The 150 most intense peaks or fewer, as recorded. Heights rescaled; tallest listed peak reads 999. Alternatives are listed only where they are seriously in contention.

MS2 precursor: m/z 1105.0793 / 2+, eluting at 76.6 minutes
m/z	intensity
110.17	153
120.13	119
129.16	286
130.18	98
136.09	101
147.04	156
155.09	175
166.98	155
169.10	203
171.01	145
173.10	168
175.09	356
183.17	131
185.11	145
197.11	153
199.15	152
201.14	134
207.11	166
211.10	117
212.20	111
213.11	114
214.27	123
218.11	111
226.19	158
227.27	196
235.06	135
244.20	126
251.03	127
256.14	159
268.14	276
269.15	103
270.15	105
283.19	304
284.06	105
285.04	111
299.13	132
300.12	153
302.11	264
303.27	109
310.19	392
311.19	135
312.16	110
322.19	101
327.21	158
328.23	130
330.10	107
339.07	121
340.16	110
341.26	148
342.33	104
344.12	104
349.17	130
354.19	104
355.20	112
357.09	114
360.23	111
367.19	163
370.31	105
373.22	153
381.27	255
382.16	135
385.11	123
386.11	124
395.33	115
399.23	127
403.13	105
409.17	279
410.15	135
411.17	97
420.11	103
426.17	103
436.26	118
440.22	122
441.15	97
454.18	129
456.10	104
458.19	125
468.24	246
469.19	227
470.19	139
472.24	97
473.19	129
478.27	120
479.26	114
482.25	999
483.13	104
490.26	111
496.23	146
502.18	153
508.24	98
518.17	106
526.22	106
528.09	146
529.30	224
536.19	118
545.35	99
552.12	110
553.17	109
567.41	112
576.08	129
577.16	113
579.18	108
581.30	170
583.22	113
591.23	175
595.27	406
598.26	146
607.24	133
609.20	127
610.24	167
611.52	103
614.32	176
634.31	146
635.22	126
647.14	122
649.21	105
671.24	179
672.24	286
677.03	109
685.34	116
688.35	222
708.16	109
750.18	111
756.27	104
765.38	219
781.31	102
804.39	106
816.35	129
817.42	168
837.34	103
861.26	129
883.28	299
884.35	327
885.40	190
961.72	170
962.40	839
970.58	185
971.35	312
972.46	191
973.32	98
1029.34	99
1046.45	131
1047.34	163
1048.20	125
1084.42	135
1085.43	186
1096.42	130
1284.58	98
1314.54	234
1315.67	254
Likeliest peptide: (+26)-AGLVDILGASGAENVQGEVQQK, probability 40%
Observed mass: 2208.144 Da
Fragment matches:
482.25 b5
962.40 y19-H2O++ or b11-H2O
595.27 b6
971.35 y19++
268.14 b3
688.35 y6
765.38 b8
614.32 y5-NH3
155.09 b2
367.19 b4
147.04 y1
502.18 y4
349.17 b4-H2O
816.35 y7
403.13 y3
483.13 b5 M+1

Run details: Digestion enzyme: trypsin. Acquisition instrument: Orbitrap Fusion Lumos. Fragment tolerance: 0.5 m/z.